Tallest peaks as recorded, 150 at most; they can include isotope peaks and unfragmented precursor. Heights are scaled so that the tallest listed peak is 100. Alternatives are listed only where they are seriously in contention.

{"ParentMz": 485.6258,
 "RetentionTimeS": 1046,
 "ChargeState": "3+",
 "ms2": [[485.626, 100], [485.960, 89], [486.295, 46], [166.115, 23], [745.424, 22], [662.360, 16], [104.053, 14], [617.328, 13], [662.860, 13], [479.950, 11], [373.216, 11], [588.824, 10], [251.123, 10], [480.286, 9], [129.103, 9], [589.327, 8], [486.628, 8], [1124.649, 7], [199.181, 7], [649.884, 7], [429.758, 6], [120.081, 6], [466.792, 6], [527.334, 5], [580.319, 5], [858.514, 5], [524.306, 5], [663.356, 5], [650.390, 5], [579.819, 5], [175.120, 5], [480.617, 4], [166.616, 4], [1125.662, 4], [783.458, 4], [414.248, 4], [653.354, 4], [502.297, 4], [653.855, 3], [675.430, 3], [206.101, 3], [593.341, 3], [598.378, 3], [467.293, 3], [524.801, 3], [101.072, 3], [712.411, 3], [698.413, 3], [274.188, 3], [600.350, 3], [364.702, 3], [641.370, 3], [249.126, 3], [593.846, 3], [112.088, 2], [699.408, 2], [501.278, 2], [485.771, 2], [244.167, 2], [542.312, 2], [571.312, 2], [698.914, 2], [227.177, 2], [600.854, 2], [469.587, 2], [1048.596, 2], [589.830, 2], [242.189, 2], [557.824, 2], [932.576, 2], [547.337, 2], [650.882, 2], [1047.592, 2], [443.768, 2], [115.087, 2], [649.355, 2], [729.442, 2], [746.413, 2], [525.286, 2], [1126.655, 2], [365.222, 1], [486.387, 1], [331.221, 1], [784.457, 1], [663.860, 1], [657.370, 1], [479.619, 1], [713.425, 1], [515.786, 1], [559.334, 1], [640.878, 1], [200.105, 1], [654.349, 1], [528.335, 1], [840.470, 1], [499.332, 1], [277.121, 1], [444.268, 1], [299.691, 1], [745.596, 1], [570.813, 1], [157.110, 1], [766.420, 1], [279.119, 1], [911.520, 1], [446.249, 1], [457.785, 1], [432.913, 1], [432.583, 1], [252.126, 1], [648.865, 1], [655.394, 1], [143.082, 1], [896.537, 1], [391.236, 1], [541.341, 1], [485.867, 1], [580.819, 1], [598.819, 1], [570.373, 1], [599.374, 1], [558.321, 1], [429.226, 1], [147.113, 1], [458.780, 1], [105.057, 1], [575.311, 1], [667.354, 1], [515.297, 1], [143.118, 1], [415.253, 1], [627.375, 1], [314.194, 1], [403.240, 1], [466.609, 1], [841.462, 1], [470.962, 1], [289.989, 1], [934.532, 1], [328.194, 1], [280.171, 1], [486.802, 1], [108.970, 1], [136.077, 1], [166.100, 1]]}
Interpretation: RVSAIAQGIIDRR
Confidence: near certain, 99%
PTMs: none | Formula: C61H111N23O18 | Error: +5.4 ppm | Backbone bonds with an ion: 11 of 12 | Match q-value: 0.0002 | Neutral mass: 1453.856 Da | Order not shown by the fragments: S3-A4
Matched peaks: immonium Q 101.072, immonium R-NH3 112.088, b2-NH3++ 120.081, y1-H2O+ 157.110, y2++ 166.115, y2++ iso1 166.616, y1+ 175.120, y4++ 280.171, b6++ 299.691, y2-NH3+ 314.194, y2+ 331.221, y6++ 365.222, b4+ 414.248, b4+ iso1 415.253, y3-NH3+ 429.226, y3+ 446.249, precursor-H2O+++ 479.619, precursor-NH3+++ 479.950, precursor-NH3+++ iso1 480.286, precursor-NH3+++ iso2 480.617, precursor+++ 485.626, precursor+++ iso1 485.960, precursor+++ iso2 486.295, precursor+++ iso3 486.628, b5+ 527.334, b5+ iso1 528.335, y4-NH3+ 542.312, y4+ 559.334, y11++ 600.350, y11++ iso1 600.854, b12++ 640.878, y12-NH3++ 641.370, y12++ 649.884, y12++ iso1 650.390, y5-NH3+ 655.394, y6-NH3+ 712.411, y6+ 729.442, b8-NH3+ 766.420, b8+ 783.458, b8+ iso1 784.457, y7-NH3+ 840.470, b9+ 896.537, y8-NH3+ 911.520, b11+ 1124.649
Further peaks fit a co-eluting peptide: MFEDGSIKRFPK, charge 3, m/z 485.59; its peaks: y1+ 147.113, y2+ 244.167, b2+ 279.119, y3+ 391.236, y4+ 547.337, y5+ 675.430, y8+ 932.576

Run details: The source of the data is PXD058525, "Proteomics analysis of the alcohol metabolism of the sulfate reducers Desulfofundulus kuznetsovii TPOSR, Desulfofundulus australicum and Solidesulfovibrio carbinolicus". Conditions of this sample: material: cells; genotype: wild type; treatment: electron donor: ethanol; dose: 20 mM; medium: sulfate basal medium with cobalt and vitamin B12; time: mid-exponential phase. Proteins were subjected to digestion with trypsin. The fragmentation method was HCD, and the measurements were made on Orbitrap Exploris 480.